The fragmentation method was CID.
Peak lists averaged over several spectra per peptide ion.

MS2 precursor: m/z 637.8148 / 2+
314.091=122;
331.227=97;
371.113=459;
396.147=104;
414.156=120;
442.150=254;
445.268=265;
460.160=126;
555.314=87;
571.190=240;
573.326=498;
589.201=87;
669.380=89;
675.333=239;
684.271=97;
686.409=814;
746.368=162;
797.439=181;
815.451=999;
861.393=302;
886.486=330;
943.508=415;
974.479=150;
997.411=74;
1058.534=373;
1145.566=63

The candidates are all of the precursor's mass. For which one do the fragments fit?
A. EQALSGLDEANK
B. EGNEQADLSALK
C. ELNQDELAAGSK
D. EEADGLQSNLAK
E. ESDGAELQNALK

Chosen: E (ESDGAELQNALK).

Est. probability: 99%
Fragment matches:
b3-H2O 314.091
y3 331.227
b4-H2O 371.113
b5-H2O 442.150
y4 445.268
b5 460.160
b6-H2O 571.190
y5 573.326
b6 589.201
y6-NH3 669.380
b7-H2O 684.271
y6 686.409
y7-H2O 797.439
y7 815.451
y8 886.486
y9 943.508
b10-H2O 997.411
y10 1058.534
y11 1145.566